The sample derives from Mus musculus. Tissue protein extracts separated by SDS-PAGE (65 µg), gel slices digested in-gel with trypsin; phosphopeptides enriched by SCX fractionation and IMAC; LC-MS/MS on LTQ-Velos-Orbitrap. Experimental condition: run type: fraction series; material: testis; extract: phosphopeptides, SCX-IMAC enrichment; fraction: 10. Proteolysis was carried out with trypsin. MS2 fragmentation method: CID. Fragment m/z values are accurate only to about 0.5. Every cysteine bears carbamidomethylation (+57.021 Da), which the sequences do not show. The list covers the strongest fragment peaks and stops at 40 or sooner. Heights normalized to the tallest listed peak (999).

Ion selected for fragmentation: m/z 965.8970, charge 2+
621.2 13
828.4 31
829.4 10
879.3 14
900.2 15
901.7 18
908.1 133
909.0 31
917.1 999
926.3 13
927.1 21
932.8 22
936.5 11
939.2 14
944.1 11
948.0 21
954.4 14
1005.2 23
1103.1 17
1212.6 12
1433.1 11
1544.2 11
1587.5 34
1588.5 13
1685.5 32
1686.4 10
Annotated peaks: 621.2 (y5+) | 828.4 (b7+) | 829.4 (b7+ isotope) | 879.3 (y7+) | 917.1 (precursor-H3PO4++) | 954.4 (b9-H3PO4+) | 1005.2 (y9-H3PO4+) | 1212.6 (b11-H3PO4+) | 1587.5 (b14-H3PO4+) | 1588.5 (b14-H3PO4+ isotope) | 1685.5 (b14+) | 1686.4 (b14+ isotope)
Candidate sequences:
#1 RVIENTDGS[Phospho]EEEMDAR (0.90)
Chemical formula: C72H120N23O35PS; Calculated mass: 1929.7776 Da; Error: +1.0 ppm; Species: Mus musculus; Precursor neutral mass: 1929.779 Da